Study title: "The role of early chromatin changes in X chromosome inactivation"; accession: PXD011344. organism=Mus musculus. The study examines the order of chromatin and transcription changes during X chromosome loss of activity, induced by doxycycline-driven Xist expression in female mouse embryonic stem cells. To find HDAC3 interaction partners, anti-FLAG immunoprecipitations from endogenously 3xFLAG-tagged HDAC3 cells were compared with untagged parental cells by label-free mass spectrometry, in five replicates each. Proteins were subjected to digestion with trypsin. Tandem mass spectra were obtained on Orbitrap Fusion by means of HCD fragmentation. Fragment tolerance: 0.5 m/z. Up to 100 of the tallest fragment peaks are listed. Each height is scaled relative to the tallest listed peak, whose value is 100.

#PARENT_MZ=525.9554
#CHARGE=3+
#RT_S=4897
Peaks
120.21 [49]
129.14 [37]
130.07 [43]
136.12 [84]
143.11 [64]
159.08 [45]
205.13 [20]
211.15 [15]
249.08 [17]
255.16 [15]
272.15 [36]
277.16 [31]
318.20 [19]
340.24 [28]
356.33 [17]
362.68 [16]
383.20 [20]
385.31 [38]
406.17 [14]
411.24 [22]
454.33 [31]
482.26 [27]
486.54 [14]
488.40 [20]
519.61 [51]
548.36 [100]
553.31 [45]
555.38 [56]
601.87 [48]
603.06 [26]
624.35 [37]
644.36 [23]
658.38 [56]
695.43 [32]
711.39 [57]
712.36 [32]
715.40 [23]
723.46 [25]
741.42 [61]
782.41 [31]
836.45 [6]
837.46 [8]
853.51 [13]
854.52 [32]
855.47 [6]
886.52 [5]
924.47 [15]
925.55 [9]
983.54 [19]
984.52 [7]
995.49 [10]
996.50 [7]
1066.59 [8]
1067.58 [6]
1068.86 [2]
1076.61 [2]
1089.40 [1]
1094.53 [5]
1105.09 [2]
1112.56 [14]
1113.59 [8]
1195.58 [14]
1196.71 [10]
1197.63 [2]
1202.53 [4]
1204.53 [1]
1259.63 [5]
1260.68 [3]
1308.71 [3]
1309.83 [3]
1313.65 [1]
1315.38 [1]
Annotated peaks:
m/z 548.36: y4
m/z 136.12: Imm-Y
m/z 143.11: a2
m/z 711.39: y5
m/z 385.31: y3
m/z 272.15: y2
m/z 712.36: y5 M+1
m/z 782.41: y6
m/z 482.26: a5
m/z 723.46: b8
m/z 356.33: y5^2+
m/z 362.68: b8^2+
m/z 924.47: y8
m/z 255.16: y2-17
m/z 1195.58: y11
m/z 853.51: y7
m/z 995.49: y9
m/z 1196.71: y11 M+1
m/z 925.55: y8 M+1
m/z 1066.59: y10
m/z 996.50: y9 M+1
m/z 1067.58: y10 M+1
m/z 836.45: y7-17
m/z 1308.71: y12
Top hit: GIPLEAAAAAYYLPR
Confidence: 0.99
Calculated mass: 1574.8457 Da
Bonds covered: 11 of 14
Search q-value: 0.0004
Source protein: Nuclear receptor corepressor 2 (Ncor2, Q9WU42)
Protein positions: 1610-1624
Protein's organism: Mus musculus
Order taken from the database: G1-P3, P14-R15